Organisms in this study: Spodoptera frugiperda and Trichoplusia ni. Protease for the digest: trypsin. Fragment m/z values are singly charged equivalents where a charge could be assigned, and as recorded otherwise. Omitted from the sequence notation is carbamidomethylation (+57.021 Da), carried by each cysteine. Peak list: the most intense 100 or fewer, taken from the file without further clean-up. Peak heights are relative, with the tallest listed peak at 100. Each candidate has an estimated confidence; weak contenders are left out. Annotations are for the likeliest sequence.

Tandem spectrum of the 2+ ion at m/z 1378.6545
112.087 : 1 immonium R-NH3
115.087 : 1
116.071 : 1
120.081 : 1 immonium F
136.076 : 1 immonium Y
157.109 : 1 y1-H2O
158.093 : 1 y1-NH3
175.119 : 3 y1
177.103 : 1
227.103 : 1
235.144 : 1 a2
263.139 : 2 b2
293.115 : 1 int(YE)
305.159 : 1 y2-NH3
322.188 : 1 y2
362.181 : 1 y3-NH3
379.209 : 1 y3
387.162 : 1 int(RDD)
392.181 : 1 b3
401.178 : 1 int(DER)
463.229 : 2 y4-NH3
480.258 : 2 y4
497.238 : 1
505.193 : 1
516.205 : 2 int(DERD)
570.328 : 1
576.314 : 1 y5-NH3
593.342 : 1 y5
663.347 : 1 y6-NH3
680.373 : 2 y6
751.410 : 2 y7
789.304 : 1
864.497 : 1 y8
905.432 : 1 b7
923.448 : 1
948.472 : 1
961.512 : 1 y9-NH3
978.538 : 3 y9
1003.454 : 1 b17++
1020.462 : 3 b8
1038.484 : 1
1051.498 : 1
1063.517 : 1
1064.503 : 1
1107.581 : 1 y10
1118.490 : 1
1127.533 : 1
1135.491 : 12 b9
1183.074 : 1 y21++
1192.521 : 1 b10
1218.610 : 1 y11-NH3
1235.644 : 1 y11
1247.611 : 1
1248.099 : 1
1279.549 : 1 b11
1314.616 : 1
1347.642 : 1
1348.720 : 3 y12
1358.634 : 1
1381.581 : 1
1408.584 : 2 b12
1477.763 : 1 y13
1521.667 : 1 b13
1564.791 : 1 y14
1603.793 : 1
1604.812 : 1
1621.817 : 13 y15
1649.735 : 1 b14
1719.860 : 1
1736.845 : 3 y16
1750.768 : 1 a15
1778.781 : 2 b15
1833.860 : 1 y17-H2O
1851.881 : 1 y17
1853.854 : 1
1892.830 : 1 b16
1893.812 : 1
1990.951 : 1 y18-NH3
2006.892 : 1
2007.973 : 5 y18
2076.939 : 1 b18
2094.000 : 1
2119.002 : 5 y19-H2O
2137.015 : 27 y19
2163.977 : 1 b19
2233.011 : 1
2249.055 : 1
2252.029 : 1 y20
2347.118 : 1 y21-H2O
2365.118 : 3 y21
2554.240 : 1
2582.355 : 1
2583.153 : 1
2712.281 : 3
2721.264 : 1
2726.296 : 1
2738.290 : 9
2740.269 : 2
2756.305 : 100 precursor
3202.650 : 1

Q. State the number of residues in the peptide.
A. It contains 24 residues.

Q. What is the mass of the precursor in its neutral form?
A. The calculation (m/z − 1.00728) × 2 returns 2755.294 Da.

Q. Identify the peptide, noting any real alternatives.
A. VYELDERDDGSEIQENLASITGFR
Estimated confidence: 0.99

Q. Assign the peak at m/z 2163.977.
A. That peak, m/z 2163.977, is b19: the first 19 residues (VYELDERDDGSEIQENLAS), charge 1+.